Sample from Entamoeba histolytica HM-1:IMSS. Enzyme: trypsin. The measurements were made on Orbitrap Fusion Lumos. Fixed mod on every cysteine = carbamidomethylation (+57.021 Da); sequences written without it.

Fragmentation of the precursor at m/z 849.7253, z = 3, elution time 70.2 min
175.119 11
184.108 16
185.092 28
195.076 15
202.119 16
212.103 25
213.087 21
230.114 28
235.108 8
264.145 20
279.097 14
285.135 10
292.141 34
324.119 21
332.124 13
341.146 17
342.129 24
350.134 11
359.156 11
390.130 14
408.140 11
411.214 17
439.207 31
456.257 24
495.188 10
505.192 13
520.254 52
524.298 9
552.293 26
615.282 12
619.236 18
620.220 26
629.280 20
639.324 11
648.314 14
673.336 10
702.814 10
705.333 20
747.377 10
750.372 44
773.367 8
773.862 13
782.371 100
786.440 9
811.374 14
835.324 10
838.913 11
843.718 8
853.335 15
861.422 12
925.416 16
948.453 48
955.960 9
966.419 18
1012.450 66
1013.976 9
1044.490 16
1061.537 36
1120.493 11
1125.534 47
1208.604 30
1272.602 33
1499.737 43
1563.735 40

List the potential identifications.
{"QTEYDFSIPGHFISNYQPM[Oxidation]TR": "99%"}

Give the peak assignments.
ion	m/z
y_1	175.119
a_2	202.119
y_3 2+	212.103
b_2-NH3	213.087
b_2	230.114
int. FS	235.108
int. YD	279.097
int. HF	285.135
int. PGH	292.141
int. DFS-H2O	332.124
b_3-H2O	341.146
b_3-NH3	342.129
int. DFS	350.134
b_3	359.156
int. EYD-H2O	390.130
int. EYD	408.140
int. PGHF	439.207
y_4-CH4SO	456.257
b_4-NH3	505.192
y_4	520.254
int. PGHFI	552.293
b_5-H2O	619.236
b_5-NH3	620.220
b_11-H2O 2+	629.280
int. PGHFIS	639.324
y_5	648.314
y_11-CH4SO 2+	673.336
b_12-H2O 2+	702.814
y_11 2+	705.333
y_6-CH4SO	747.377
y_13-CH4SO 2+	750.372
y_13-H2O 2+	773.367
y_13-NH3 2+	773.862
y_13 2+	782.371
y_6	811.374
y_14 2+	838.913
prec-H2O 3+	843.718
b_7-H2O	853.335
y_7-CH4SO	861.422
y_7	925.416
y_8-CH4SO	948.453
y_16 2+	955.960
b_8-H2O	966.419
y_8	1012.450
y_9-CH4SO	1061.537
b_10-H2O	1120.493
y_9	1125.534
y_10-CH4SO	1208.604
y_10	1272.602
y_13-CH4SO	1499.737
y_13	1563.735

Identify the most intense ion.
m/z 782.371, ion y_13 2+, the last 13 residues (PGHFISNYQPMTR), charge 2+.

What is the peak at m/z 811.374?
m/z 811.374, ion y_6, the last 6 residues (YQPMTR), charge 1+.

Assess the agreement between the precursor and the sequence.
Expected m/z 849.7252; deviation +0.2 ppm.

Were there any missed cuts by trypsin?
No.